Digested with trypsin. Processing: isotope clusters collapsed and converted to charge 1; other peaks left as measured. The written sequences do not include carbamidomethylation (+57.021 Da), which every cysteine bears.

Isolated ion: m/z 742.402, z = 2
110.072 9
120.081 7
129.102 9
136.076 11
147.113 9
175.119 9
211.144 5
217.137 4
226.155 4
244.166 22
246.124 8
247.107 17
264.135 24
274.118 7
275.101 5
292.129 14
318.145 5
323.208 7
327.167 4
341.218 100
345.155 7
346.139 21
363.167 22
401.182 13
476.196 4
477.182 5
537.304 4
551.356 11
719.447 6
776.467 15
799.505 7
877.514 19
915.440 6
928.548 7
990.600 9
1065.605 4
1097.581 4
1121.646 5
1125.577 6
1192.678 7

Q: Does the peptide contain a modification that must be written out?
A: No modifications to list.

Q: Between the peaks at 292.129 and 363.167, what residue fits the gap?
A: The interval measures 71.038 and matches alanine (A), residue mass 71.037.

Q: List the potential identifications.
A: QYAMLTGPAPLPPK
Match confidence: 0.99

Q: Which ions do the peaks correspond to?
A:
341.218: y3
264.135: a2
363.167: b3
244.166: y2
346.139: b3-NH3
877.514: y9
776.467: y8
292.129: b2
136.076: immonium Y
551.356: y5
990.600: y10
129.102: y1-H2O
147.113: y1
345.155: b3-H2O
1192.678: y12
323.208: y3-H2O
274.118: b2-H2O
1125.577: b11-H2O
719.447: y7
915.440: b9-H2O
275.101: b2-NH3
477.182: b4-NH3
1121.646: y11
211.144: internal PL
476.196: b4-H2O
327.167: internal TGPA
226.155: y2-H2O